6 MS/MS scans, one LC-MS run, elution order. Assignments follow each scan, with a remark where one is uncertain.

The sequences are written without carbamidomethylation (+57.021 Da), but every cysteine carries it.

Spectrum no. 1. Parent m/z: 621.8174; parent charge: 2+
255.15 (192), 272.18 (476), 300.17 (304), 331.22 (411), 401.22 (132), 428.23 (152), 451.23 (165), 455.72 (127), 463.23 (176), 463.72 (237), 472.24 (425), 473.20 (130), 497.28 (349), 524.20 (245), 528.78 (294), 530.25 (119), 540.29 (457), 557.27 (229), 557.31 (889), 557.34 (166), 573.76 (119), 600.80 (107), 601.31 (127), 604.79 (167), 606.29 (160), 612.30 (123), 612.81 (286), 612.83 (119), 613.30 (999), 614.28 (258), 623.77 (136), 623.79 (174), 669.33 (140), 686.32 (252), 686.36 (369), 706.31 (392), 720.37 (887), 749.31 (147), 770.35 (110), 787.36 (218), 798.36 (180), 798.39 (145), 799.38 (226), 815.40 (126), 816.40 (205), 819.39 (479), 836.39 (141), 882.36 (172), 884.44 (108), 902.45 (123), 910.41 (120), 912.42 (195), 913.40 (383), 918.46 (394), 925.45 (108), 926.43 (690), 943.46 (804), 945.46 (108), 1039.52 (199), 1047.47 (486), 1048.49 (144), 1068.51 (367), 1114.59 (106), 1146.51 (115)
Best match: WIQEEPERR - high
Fragment annotation:
255.15 192 unassigned
272.18 476 a2
300.17 304 b2
331.22 411 y2
401.22 132 unassigned
428.23 152 b3
451.23 165 unassigned
455.72 127 unassigned
463.23 176 y7-H2O²⁺
463.72 237 y7-NH3²⁺
472.24 425 y7²⁺
473.20 130 unassigned
497.28 349 unassigned
524.20 245 unassigned
528.78 294 y8²⁺
530.25 119 unassigned
540.29 457 y4-NH3
557.27 229 b4
557.31 889 y4
557.34 166 unassigned
573.76 119 unassigned
600.80 107 unassigned
601.31 127 unassigned
604.79 167 unassigned
606.29 160 unassigned
612.30 123 unassigned
612.81 286 precursor-H2O²⁺
612.83 119 unassigned
613.30 999 precursor-NH3²⁺
614.28 258 unassigned
623.77 136 unassigned
623.79 174 unassigned
669.33 140 y5-NH3
686.32 252 b5
686.36 369 y5
706.31 392 unassigned
720.37 887 unassigned
749.31 147 unassigned
770.35 110 unassigned
787.36 218 unassigned
798.36 180 y6-NH3
798.39 145 unassigned
799.38 226 unassigned
815.40 126 y6
816.40 205 unassigned
819.39 479 unassigned
836.39 141 unassigned
882.36 172 unassigned
884.44 108 unassigned
902.45 123 unassigned
910.41 120 unassigned
912.42 195 b7
913.40 383 unassigned
918.46 394 unassigned
925.45 108 y7-H2O
926.43 690 y7-NH3
943.46 804 y7
945.46 108 unassigned
1039.52 199 y8-NH3
1047.47 486 unassigned
1048.49 144 unassigned
1068.51 367 b8
1114.59 106 unassigned
1146.51 115 unassigned

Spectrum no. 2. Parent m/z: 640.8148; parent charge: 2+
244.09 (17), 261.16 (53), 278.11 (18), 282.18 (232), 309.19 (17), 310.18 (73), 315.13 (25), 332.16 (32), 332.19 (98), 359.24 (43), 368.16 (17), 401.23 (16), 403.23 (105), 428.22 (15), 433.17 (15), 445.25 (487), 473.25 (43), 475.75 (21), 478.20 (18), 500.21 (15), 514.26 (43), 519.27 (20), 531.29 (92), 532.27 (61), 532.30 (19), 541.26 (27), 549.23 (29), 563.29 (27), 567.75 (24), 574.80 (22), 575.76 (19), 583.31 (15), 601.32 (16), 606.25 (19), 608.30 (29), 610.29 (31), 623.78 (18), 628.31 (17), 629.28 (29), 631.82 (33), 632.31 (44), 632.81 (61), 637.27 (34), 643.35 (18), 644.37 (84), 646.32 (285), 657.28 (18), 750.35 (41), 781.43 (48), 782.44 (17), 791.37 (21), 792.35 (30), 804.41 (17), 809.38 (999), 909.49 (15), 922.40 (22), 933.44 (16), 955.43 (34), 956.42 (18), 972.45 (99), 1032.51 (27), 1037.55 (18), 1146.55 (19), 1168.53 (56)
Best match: NEGAQHLGDALR - medium
Fragment annotation:
244.09 17 b2
261.16 53 unassigned
278.11 18 unassigned
282.18 232 unassigned
309.19 17 unassigned
310.18 73 unassigned
315.13 25 unassigned
332.16 32 unassigned
332.19 98 unassigned
359.24 43 y3
368.16 17 unassigned
401.23 16 unassigned
403.23 105 unassigned
428.22 15 unassigned
433.17 15 unassigned
445.25 487 unassigned
473.25 43 unassigned
475.75 21 unassigned
478.20 18 unassigned
500.21 15 b5
514.26 43 y5-NH3
519.27 20 y10²⁺
531.29 92 y5
532.27 61 unassigned
532.30 19 unassigned
541.26 27 unassigned
549.23 29 unassigned
563.29 27 unassigned
567.75 24 unassigned
574.80 22 y11-H2O²⁺
575.76 19 unassigned
583.31 15 unassigned
601.32 16 unassigned
606.25 19 unassigned
608.30 29 unassigned
610.29 31 unassigned
623.78 18 unassigned
628.31 17 unassigned
629.28 29 unassigned
631.82 33 unassigned
632.31 44 precursor-NH3²⁺
632.81 61 precursor-NH3²⁺ M+1
637.27 34 b6
643.35 18 unassigned
644.37 84 y6
646.32 285 unassigned
657.28 18 unassigned
750.35 41 b7
781.43 48 y7
782.44 17 unassigned
791.37 21 unassigned
792.35 30 unassigned
804.41 17 unassigned
809.38 999 unassigned
909.49 15 y8
922.40 22 b9
933.44 16 unassigned
955.43 34 unassigned
956.42 18 unassigned
972.45 99 unassigned
1032.51 27 unassigned
1037.55 18 y10
1146.55 19 unassigned
1168.53 56 unassigned

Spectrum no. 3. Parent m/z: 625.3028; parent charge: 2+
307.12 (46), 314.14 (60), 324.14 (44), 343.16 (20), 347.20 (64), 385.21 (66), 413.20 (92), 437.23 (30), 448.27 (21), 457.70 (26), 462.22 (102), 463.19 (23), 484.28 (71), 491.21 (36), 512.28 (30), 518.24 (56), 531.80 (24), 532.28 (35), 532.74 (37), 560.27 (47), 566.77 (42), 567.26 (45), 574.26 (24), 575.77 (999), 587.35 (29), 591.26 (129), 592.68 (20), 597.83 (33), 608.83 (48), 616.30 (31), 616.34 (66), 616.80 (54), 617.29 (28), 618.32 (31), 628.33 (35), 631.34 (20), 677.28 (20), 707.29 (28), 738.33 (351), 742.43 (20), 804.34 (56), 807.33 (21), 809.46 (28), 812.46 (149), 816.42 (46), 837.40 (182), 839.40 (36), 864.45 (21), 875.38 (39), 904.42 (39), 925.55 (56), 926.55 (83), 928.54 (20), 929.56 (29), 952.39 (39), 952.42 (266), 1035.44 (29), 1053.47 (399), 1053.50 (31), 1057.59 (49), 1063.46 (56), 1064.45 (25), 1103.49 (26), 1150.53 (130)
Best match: VPTN(+0.98)VFEDAEK - high
Fragment annotation:
307.12 46 unassigned
314.14 60 int PTN(+0.98)
324.14 44 unassigned
343.16 20 unassigned
347.20 64 y3
385.21 66 a4
413.20 92 b4
437.23 30 unassigned
448.27 21 unassigned
457.70 26 unassigned
462.22 102 y4
463.19 23 int FEDA
484.28 71 unassigned
491.21 36 int N(+0.98)VFE
512.28 30 unassigned
518.24 56 y9-H2O²⁺
531.80 24 unassigned
532.28 35 unassigned
532.74 37 unassigned
560.27 47 int PTN(+0.98)VF
566.77 42 y10-H2O²⁺
567.26 45 y10-NH3²⁺
574.26 24 unassigned
575.77 999 y10²⁺
587.35 29 unassigned
591.26 129 y5
592.68 20 unassigned
597.83 33 unassigned
608.83 48 unassigned
616.30 31 precursor-H2O²⁺
616.34 66 unassigned
616.80 54 precursor-NH3²⁺
617.29 28 unassigned
618.32 31 unassigned
628.33 35 unassigned
631.34 20 unassigned
677.28 20 unassigned
707.29 28 unassigned
738.33 351 y6
742.43 20 unassigned
804.34 56 unassigned
807.33 21 unassigned
809.46 28 unassigned
812.46 149 unassigned
816.42 46 unassigned
837.40 182 y7
839.40 36 unassigned
864.45 21 unassigned
875.38 39 unassigned
904.42 39 unassigned
925.55 56 unassigned
926.55 83 unassigned
928.54 20 unassigned
929.56 29 unassigned
952.39 39 unassigned
952.42 266 y8
1035.44 29 unassigned
1053.47 399 y9
1053.50 31 unassigned
1057.59 49 unassigned
1063.46 56 unassigned
1064.45 25 unassigned
1103.49 26 b10
1150.53 130 y10

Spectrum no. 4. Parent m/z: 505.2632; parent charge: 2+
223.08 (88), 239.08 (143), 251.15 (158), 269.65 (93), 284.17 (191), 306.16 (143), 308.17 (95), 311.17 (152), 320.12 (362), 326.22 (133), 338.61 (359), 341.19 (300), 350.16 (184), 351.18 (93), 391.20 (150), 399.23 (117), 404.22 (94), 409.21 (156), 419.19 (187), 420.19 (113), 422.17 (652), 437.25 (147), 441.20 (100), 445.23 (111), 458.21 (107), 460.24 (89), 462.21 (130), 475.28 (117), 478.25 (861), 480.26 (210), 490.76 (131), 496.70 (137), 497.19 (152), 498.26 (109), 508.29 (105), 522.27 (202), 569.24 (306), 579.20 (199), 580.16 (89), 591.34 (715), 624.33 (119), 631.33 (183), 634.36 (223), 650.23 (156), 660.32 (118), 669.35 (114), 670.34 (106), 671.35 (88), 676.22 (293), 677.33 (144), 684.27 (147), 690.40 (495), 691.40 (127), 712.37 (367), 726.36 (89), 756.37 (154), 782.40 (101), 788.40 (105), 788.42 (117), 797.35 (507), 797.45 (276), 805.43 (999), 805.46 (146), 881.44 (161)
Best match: GFDVIHGHK - high
Fragment annotation:
223.08 88 unassigned
239.08 143 unassigned
251.15 158 unassigned
269.65 93 unassigned
284.17 191 y2
306.16 143 unassigned
308.17 95 int IHG
311.17 152 unassigned
320.12 362 b3
326.22 133 unassigned
338.61 359 unassigned
341.19 300 y3
350.16 184 unassigned
351.18 93 unassigned
391.20 150 a4
399.23 117 unassigned
404.22 94 unassigned
409.21 156 unassigned
419.19 187 b4
420.19 113 unassigned
422.17 652 unassigned
437.25 147 unassigned
441.20 100 unassigned
445.23 111 int IHGH
458.21 107 unassigned
460.24 89 y4-H2O
462.21 130 unassigned
475.28 117 unassigned
478.25 861 y4
480.26 210 unassigned
490.76 131 unassigned
496.70 137 unassigned
497.19 152 unassigned
498.26 109 unassigned
508.29 105 unassigned
522.27 202 unassigned
569.24 306 unassigned
579.20 199 unassigned
580.16 89 unassigned
591.34 715 y5
624.33 119 unassigned
631.33 183 unassigned
634.36 223 unassigned
650.23 156 unassigned
660.32 118 unassigned
669.35 114 b6
670.34 106 unassigned
671.35 88 unassigned
676.22 293 unassigned
677.33 144 unassigned
684.27 147 unassigned
690.40 495 y6
691.40 127 unassigned
712.37 367 unassigned
726.36 89 b7
756.37 154 unassigned
782.40 101 unassigned
788.40 105 y7-NH3
788.42 117 unassigned
797.35 507 unassigned
797.45 276 unassigned
805.43 999 y7
805.46 146 unassigned
881.44 161 unassigned

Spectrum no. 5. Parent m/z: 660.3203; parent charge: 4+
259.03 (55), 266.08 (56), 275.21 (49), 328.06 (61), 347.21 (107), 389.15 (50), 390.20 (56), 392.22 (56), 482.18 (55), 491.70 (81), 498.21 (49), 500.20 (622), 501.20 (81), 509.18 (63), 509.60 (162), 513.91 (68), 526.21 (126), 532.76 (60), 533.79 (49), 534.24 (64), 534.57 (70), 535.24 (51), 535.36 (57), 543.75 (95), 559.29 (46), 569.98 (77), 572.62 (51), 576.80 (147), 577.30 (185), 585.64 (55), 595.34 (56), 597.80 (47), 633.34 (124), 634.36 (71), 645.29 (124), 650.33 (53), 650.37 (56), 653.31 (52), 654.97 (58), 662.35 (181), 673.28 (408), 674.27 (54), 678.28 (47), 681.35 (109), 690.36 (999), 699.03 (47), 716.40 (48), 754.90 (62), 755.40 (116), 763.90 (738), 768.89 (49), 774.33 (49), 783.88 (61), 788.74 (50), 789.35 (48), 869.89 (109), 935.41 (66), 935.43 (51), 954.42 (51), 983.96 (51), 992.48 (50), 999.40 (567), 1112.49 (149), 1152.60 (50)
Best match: no reliable match

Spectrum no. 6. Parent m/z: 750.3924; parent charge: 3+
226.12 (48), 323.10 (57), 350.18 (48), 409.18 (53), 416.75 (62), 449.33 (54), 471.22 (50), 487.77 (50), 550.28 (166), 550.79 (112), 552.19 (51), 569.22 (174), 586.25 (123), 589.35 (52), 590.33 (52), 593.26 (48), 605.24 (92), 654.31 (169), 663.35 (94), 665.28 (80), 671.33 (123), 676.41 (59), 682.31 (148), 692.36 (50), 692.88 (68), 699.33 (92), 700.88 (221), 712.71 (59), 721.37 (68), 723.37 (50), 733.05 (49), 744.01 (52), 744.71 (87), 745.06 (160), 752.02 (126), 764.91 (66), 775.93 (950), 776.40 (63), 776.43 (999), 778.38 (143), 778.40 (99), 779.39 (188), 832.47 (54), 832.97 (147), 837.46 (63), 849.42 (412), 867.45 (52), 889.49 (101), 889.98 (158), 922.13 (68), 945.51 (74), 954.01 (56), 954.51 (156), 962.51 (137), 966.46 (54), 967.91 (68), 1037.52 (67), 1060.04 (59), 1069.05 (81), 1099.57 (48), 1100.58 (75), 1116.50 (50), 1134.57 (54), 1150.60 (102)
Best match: LNNEN(+0.98)LPGALIHLAGMAATATR - low or LN(+0.98)NENLPGALIHLAGMAATATR - very low or LNN(+0.98)ENLPGALIHLAGMAATATR - very low
The site of the modification is ambiguous.
Fragment annotation under the best match:
226.12 48 unassigned
323.10 57 unassigned
350.18 48 unassigned
409.18 53 unassigned
416.75 62 unassigned
449.33 54 unassigned
471.22 50 b4
487.77 50 unassigned
550.28 166 y11²⁺
550.79 112 unassigned
552.19 51 unassigned
569.22 174 b5-NH3
586.25 123 b5
589.35 52 int PGALIH
590.33 52 y6
593.26 48 unassigned
605.24 92 unassigned
654.31 169 unassigned
663.35 94 unassigned
665.28 80 unassigned
671.33 123 a6
676.41 59 unassigned
682.31 148 b6-NH3
692.36 50 b13-NH3²⁺
692.88 68 unassigned
699.33 92 b6
700.88 221 b13²⁺
712.71 59 unassigned
721.37 68 y7
723.37 50 unassigned
733.05 49 unassigned
744.01 52 unassigned
744.71 87 precursor-NH3³⁺
745.06 160 unassigned
752.02 126 unassigned
764.91 66 b15²⁺
775.93 950 y16²⁺
776.40 63 unassigned
776.43 999 y16²⁺ M+1
778.38 143 y8
778.40 99 unassigned
779.39 188 unassigned
832.47 54 y17²⁺
832.97 147 unassigned
837.46 63 unassigned
849.42 412 y9
867.45 52 unassigned
889.49 101 unassigned
889.98 158 y18²⁺
922.13 68 unassigned
945.51 74 y19-H2O²⁺
954.01 56 unassigned
954.51 156 y19²⁺
962.51 137 y10
966.46 54 unassigned
967.91 68 unassigned
1037.52 67 b10
1060.04 59 y21-NH3²⁺
1069.05 81 unassigned
1099.57 48 y11
1100.58 75 unassigned
1116.50 50 unassigned
1134.57 54 unassigned
1150.60 102 b11

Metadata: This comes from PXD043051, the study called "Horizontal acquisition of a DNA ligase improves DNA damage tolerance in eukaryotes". The sample was prepared from Adineta vaga. The sample: material: whole animal soluble protein extract. Proteolysis was carried out with trypsin. Data were collected on timsTOF Pro.